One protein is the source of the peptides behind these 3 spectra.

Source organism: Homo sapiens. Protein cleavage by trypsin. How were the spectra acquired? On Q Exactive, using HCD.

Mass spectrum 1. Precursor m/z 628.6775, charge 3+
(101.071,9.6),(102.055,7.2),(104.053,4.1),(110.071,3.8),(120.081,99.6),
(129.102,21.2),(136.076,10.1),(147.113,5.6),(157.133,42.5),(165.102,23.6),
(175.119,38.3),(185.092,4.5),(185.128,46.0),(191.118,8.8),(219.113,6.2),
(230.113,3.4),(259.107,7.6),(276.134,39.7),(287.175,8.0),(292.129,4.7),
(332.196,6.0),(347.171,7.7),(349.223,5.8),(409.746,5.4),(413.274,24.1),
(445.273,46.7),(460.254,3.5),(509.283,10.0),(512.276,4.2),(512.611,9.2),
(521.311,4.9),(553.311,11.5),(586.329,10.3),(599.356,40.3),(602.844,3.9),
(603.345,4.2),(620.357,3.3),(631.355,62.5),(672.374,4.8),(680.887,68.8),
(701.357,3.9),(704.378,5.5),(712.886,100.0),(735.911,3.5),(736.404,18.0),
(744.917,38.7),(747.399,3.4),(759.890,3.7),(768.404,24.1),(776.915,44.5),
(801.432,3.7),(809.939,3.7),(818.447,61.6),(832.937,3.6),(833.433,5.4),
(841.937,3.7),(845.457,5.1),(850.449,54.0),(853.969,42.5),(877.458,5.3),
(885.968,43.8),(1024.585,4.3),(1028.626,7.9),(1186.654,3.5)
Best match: IAFQYGVTDLRGM(+15.99)LKR, 99%
Fragment assignments:
imm. Q 101.071
imm. M 104.053
imm. F 120.081
imm. Y 136.076
a(2) 157.133
y(1) 175.119
b(2) 185.128
internal AF-CO 191.118
internal AF 219.113
internal FQ 276.134
internal QY 292.129
b(3) 332.196
internal AFQ 347.171
y(7)-CH4SO^2 413.274
y(7)^2 445.273
b(4) 460.254
y(9)-CH4SO^2 521.311
y(9)^2 553.311
y(11)-CH4SO^2 599.356
y(10)^2 602.844
y(10)^2 iso1 603.345
y(5) 620.357
y(11)^2 631.355
y(12)-CH4SO^2 680.887
y(12)-NH3^2 704.378
y(12)^2 712.886
y(13)-CH4SO^2 744.917
y(13)-NH3^2 768.404
y(13)^2 776.915
y(14)-CH4SO^2 818.447
y(14)-NH3^2 841.937
y(14)^2 850.449
y(15)-CH4SO^2 853.969
y(15)-NH3^2 877.458
y(15)^2 885.968

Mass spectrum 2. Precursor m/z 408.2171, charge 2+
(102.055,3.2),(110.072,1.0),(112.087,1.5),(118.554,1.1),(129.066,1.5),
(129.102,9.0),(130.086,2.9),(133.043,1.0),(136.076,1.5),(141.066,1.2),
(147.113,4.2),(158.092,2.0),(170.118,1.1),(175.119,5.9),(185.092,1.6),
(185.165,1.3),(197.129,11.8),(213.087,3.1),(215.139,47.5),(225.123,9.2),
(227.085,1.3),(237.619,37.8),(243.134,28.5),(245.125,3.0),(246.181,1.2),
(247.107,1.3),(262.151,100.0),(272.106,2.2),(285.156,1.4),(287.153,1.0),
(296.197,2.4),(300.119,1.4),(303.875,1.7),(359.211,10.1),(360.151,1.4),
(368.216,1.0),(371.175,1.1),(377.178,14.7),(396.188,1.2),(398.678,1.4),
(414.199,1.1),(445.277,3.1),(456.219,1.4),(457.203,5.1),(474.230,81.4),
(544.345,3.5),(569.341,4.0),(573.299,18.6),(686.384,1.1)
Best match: ELVPDSR, 99%
Fragment assignments:
a(1) 102.055
imm. R-NH3 112.087
y(1)-NH3 158.092
y(1) 175.119
internal PD-CO 185.092
internal VP 197.129
internal PD 213.087
a(2) 215.139
b(2)-H2O 225.123
y(4)^2 237.619
b(2) 243.134
y(2)-NH3 245.125
y(2) 262.151
y(5)^2 287.153
internal PDS 300.119
y(3)-NH3 360.151
y(3) 377.178
y(4)-H2O 456.219
y(4)-NH3 457.203
y(4) 474.230
y(5) 573.299
y(6) 686.384

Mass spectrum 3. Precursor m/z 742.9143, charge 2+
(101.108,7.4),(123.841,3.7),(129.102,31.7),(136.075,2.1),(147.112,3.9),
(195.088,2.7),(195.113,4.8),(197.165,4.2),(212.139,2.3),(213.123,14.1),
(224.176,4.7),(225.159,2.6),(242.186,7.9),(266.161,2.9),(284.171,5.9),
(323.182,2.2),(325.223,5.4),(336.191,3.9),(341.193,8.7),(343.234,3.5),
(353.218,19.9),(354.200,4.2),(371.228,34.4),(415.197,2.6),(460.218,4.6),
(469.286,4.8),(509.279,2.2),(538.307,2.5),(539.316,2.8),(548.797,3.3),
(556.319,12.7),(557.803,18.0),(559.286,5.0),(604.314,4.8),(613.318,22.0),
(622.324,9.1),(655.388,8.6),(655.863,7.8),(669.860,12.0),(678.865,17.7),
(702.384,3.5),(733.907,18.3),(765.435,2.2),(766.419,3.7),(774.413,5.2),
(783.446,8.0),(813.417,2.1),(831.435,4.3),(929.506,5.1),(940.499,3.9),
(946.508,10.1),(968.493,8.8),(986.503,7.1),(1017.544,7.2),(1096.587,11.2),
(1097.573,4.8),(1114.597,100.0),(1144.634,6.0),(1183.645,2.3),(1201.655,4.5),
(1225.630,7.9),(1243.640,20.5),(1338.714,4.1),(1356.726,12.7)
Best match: KLEPAYQVSKGHK, 99%
Fragment assignments:
a(1) 101.108
y(1)-H2O 129.102
imm. Y 136.075
y(1) 147.112
internal GH 195.088
b(2)-H2O 224.176
b(2)-NH3 225.159
b(2) 242.186
y(2)-H2O 266.161
y(2) 284.171
y(3)-H2O 323.182
y(3) 341.193
a(3) 343.234
b(3)-H2O 353.218
b(3)-NH3 354.200
b(3) 371.228
internal PAYQ 460.218
y(4) 469.286
y(9)^2 509.279
y(5)-H2O 538.307
b(5) 539.316
y(10)-H2O^2 548.797
y(5) 556.319
y(10)^2 557.803
internal PAYQV 559.286
y(11)-H2O^2 613.318
y(11)^2 622.324
y(6) 655.388
b(12)^2 669.860
y(12)^2 678.865
b(6) 702.384
prec-H2O^2 733.907
y(7)-H2O 765.435
y(7)-NH3 766.419
y(7) 783.446
b(7)-NH3 813.417
b(8) 929.506
y(8) 946.508
y(9) 1017.544
y(10)-H2O 1096.587
y(10)-NH3 1097.573
y(10) 1114.597
b(10) 1144.634
b(11)-H2O 1183.645
b(11) 1201.655
y(11)-H2O 1225.630
y(11) 1243.640
b(12) 1338.714
y(12) 1356.726

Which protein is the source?
Myosin-binding protein C, cardiac-type (MYBPC3, Q14896).

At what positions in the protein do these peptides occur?
IAFQYGVTDLRGMLKR (336-351), KLEPAYQVSKGHK (368-380), ELVPDSR (583-589).

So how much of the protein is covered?
They cover 3% of the protein, 36 of its 1274 residues.